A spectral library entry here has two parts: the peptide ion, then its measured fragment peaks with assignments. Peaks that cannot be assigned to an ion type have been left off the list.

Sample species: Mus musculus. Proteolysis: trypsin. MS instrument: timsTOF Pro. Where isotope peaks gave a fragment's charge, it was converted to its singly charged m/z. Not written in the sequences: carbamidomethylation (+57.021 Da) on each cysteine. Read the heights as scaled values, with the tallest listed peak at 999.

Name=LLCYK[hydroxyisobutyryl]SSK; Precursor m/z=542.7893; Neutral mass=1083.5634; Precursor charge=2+
> 387.204 13 <b3>;
> 486.248 40 <y7++>;
> 535.313 54 <y4>;
> 698.372 135 <y5>;
> 764.401 24 <b5>;
> 858.407 999 <y6>;
> 971.491 177 <y7>;
> 1084.573 844 <prec>
$$$$
Certainty: 85%

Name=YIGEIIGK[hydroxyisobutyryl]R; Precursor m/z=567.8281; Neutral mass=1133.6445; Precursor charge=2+
> 249.159 85 <a2>;
> 277.152 24 <b2>;
> 435.224 39 <a4>;
> 446.271 114 <y3>;
> 463.217 75 <b4>;
> 486.299 13 <y8++>;
> 558.828 13 <prec-H2O++>;
> 559.354 262 <y4>;
> 576.300 76 <b5>;
> 672.437 123 <y5>;
> 801.482 72 <y6>;
> 840.487 13 <y7-H2O>;
> 858.502 999 <y7>;
> 971.587 64 <y8>;
> 1134.649 488 <prec>
$$$$
Certainty: 90%